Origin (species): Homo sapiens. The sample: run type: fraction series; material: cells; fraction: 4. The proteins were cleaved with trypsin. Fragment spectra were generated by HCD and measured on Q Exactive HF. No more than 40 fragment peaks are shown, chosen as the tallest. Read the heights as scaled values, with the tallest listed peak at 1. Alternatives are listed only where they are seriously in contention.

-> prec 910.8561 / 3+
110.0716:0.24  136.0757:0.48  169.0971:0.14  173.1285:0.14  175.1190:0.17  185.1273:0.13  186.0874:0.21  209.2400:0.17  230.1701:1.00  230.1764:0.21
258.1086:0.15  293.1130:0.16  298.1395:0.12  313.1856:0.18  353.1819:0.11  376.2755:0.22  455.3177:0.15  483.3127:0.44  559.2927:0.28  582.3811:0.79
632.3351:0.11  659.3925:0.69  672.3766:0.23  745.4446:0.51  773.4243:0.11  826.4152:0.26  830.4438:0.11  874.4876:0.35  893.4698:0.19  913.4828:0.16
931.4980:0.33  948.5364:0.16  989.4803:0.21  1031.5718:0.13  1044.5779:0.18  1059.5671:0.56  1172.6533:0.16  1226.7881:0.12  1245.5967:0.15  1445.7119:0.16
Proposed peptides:
  [TMT6plex]-EAELTGTLPAEYPLK[TMT6plex]PGEK[TMT6plex] - 99%
Calculated monoisotopic mass: 2729.5460 Da | Precursor error: +0.2 ppm | Cleavages seen: 9 of 18 | Source protein: Innate immunity activator protein (INAVA, Q3KP66) | Location: 144-162 | Observed mass: 2729.546 Da
Peak labels:
- imm Y, 136.0757
- whole tag, 230.1701
- int(PAE), 298.1395
- y1, 376.2755
- b3, 559.2927
- y4, 659.3925
- b4, 672.3766
- b5, 773.4243
- b6, 830.4438
- b7-H2O, 913.4828
- b7, 931.4980
- b8, 1044.5779
- y7, 1226.7881